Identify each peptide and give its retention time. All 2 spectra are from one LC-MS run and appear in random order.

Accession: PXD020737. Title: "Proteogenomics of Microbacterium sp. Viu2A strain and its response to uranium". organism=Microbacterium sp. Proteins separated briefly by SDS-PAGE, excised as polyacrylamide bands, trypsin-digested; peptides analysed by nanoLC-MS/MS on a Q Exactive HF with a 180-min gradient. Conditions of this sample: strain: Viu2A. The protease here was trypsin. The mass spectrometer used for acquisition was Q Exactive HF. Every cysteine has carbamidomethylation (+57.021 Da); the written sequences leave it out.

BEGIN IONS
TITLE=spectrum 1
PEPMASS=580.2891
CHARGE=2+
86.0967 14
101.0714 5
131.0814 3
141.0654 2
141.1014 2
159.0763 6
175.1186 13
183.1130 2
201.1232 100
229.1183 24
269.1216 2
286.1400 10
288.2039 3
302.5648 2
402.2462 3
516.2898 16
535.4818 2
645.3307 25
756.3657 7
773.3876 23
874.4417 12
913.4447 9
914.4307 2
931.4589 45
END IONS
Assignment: DLGTQENNIR (secure)
Annotation: immonium L/I = 86.0967 | immonium Q = 101.0714 | internal GT-CO = 131.0814 | internal GT-H2O = 141.0654 | internal GT = 159.0763 | y1+ = 175.1186 | a2+ = 201.1232 | b2+ = 229.1183 | b3+ = 286.1400 | y2+ = 288.2039 | y3+ = 402.2462 | y4+ = 516.2898 | y5+ = 645.3307 | y6-NH3+ = 756.3657 | y6+ = 773.3876 | y7+ = 874.4417 | y8-H2O+ = 913.4447 | y8-NH3+ = 914.4307 | y8+ = 931.4589
Eluted at 34.5 min

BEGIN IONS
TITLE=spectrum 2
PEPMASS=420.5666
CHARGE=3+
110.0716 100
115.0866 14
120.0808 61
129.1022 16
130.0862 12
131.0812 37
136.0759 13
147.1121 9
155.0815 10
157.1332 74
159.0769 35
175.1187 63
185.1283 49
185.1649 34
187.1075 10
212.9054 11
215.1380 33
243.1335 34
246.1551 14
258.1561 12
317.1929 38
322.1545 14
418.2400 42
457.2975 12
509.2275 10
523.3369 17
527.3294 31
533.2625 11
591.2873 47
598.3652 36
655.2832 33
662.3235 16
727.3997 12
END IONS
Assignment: LVRPGFGDTAAR (secure)
Annotation: immonium F = 120.0808 | y1+ = 175.1187 | a2+ = 185.1649 | y2+ = 246.1551 | y3+ = 317.1929 | y4+ = 418.2400 | b5+ = 523.3369 | y5+ = 533.2625
Eluted at 42.2 min